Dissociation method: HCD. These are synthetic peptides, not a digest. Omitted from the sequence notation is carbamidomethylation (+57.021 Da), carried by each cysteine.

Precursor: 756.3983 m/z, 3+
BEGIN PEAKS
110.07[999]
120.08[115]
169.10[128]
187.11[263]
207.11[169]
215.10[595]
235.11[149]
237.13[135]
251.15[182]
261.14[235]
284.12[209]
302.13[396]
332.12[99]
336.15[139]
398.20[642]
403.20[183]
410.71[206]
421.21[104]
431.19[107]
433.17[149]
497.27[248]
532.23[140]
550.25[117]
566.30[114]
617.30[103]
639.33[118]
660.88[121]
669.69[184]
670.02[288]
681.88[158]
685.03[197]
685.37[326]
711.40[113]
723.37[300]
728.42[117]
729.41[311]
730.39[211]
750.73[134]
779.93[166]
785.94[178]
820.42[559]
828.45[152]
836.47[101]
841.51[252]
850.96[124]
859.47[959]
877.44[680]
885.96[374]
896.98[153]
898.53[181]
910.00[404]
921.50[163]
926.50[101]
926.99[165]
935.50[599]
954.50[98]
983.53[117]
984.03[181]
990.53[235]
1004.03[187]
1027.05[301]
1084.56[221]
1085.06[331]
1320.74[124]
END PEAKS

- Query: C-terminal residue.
  Glutamate [E].

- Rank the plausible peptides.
  VDSFTPFRKAQIGPPEVHLE (very high, 99%)

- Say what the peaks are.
  y2 at 261.14, y3 at 398.20, y4 at 497.27, y6 at 723.37, y7 at 820.42, y7++ at 410.71, y8 at 877.44, y9 at 990.53, y15++ at 859.47, y16++ at 910.00, y17++ at 983.53, y18++ at 1027.05, y18+++ at 685.03, y19++ at 1084.56, b2 at 215.10, b3 at 302.13, b5 at 550.25, b11++ at 639.33, b16++ at 885.96, b17++ at 935.50, b18++ at 1004.03, y15-NH3++ at 850.96, b3-H2O at 284.12, b4-H2O at 431.19, b10-H2O++ at 566.30, b17-H2O++ at 926.50, b17-NH3++ at 926.99, a2 at 187.11, prec-NH3+++ at 750.73, int. SF-CO at 207.11, int. SF at 235.11, int. VH at 237.13, int. HL at 251.15, int. SFT at 336.15, int. PFRKAQ at 728.42, imm H at 110.07, imm F at 120.08, y18+++ isotope at 685.37, y17++ isotope at 984.03, y19++ isotope at 1085.06